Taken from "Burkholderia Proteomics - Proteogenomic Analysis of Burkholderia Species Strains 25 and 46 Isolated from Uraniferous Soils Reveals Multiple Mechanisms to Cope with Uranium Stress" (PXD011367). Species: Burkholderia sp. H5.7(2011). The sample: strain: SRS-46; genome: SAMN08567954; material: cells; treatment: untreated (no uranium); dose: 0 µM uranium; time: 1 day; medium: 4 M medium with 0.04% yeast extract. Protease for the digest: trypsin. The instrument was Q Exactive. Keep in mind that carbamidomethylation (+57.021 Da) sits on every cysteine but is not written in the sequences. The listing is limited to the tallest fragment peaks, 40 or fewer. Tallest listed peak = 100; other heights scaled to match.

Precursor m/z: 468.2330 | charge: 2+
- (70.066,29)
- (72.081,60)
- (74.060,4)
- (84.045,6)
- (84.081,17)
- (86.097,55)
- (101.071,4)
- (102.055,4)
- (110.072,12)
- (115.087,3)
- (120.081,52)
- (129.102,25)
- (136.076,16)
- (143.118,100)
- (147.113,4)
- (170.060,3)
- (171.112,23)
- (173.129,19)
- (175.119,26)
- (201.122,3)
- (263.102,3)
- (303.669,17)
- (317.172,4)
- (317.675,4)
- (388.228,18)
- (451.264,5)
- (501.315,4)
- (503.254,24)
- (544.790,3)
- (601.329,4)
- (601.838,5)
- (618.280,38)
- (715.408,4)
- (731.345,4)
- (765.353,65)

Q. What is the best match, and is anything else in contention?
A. VAFDDAAAR (firm, 99%)

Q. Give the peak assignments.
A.
- V immonium, 72.08
- F immonium, 120.08
- a2, 143.12
- b2, 171.11
- y1, 175.12
- internal FD, 263.10
- y4, 388.23
- y5, 503.25
- y6, 618.28
- y7, 765.35